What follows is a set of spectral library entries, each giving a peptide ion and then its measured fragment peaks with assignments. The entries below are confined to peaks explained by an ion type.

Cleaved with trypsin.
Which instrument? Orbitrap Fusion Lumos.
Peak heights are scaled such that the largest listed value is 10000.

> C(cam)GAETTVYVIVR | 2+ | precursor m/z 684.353
101.071 <104> (internal GA-CO)
102.055 <266> (Imm-E)
129.065 <162> (internal GA)
133.043 <1514> (a1)
136.075 <147> (Imm-Y)
158.092 <168> (y1-NH3)
173.092 <146> (internal AE-CO)
175.119 <1543> (y1)
190.064 <956> (a2)
200.048 <156> (b2-H2O)
201.087 <558> (internal AE)
201.121 <282> (internal TV)
213.161 <123> (internal VI)
218.059 <4963> (b2)
235.144 <135> (internal VY-CO)
257.160 <374> (y2-NH3)
258.109 <300> (internal GAE)
261.101 <446> (a3)
263.139 <338> (internal VY)
271.085 <268> (b3-H2O)
274.187 <878> (y2)
284.123 <173> (internal AET-H2O)
289.096 <8174> (b3)
302.135 <181> (internal AET)
362.206 <233> (internal VYV)
370.245 <366> (y3-NH3)
376.223 <188> (internal YVI)
387.271 <1477> (y3)
390.142 <452> (a4)
400.125 <310> (b4-H2O)
418.139 <1394> (b4)
463.251 <243> (internal TVYV)
465.234 <162> (internal TTVY)
475.291 <111> (internal VYVI)
486.339 <1489> (y4)
519.188 <243> (b5)
602.221 <388> (b6-H2O)
632.374 <135> (y5-NH3)
649.402 <5381> (y5)
701.288 <158> (b7-H2O)
748.471 <3743> (y6)
831.505 <135> (y7-H2O)
849.518 <6880> (y7)
932.555 <343> (y8-H2O)
950.565 <10000> (y8)
1061.600 <1296> (y9-H2O)
1079.608 <6733> (y9)
1132.631 <477> (y10-H2O)
1150.645 <3293> (y10)
1189.655 <354> (y11-H2O)
1207.666 <1871> (y11)
Confidence in the match: 99%

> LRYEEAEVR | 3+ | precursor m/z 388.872
102.055 <2382> (Imm-E)
112.087 <225> (Imm-R-NH3)
136.075 <2500> (Imm-Y)
157.108 <265> (y1-H2O)
158.092 <1142> (y1-NH3)
173.091 <300> (internal EA-CO)
175.119 <3552> (y1)
183.076 <179> (internal EA-H2O)
193.112 <320> (y3-H2O²⁺)
201.086 <540> (internal EA)
253.165 <3887> (b2-NH3)
257.160 <695> (y2-NH3)
265.117 <475> (internal YE-CO)
270.192 <2124> (b2)
274.187 <10000> (y2)
293.113 <299> (internal YE)
385.219 <1604> (y3-H2O)
403.229 <3865> (y3)
405.258 <451> (a3)
433.254 <892> (b3)
449.214 <432> (internal RYE)
456.256 <315> (y4-H2O)
474.267 <3320> (y4)
526.264 <295> (y8²⁺)
534.302 <2021> (a4)
562.296 <3843> (b4)
585.300 <954> (y5-H2O)
603.308 <1098> (y5)
663.348 <1454> (a5)
673.332 <474> (b5-H2O)
691.337 <2424> (b5)
762.378 <260> (b6)
1033.508 <542> (y8-H2O)
Confidence in the match: 99%

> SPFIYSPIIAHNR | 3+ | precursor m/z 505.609
110.071 <816> (Imm-H)
120.081 <3994> (Imm-F)
136.076 <1151> (Imm-Y)
157.097 <3672> (a2)
175.119 <1058> (y1)
183.149 <1283> (internal PI-CO)
185.092 <2296> (b2)
209.103 <230> (internal AH)
211.143 <950> (internal PI)
213.613 <438> (y3²⁺)
217.133 <931> (internal PF-CO)
233.164 <2379> (internal FI-CO)
245.128 <953> (internal PF)
249.131 <461> (y4²⁺)
249.160 <602> (internal IY-CO)
261.159 <1177> (internal FI)
277.154 <446> (internal IY)
289.161 <525> (y2)
298.175 <438> (internal SPI)
314.149 <399> (b3-H2O)
324.226 <209> (internal PII)
332.160 <2312> (b3)
358.214 <412> (internal PFI)
364.188 <265> (internal IYS)
409.198 <223> (y3-NH3)
426.220 <2428> (y3)
480.232 <436> (y4-NH3)
497.257 <5830> (y4)
590.295 <327> (b5-H2O)
592.337 <331> (y10²⁺)
593.315 <385> (y5-NH3)
608.305 <1194> (b5)
610.340 <8140> (y5)
677.330 <990> (b6-H2O)
695.337 <1006> (b6)
705.359 <165> (internal PFIYSP)
723.425 <1471> (y6)
820.477 <10000> (y7)
889.490 <1023> (y8-H2O)
907.508 <4778> (y8)
1070.573 <3584> (y9)
1330.721 <415> (y11)
Confidence in the match: 99%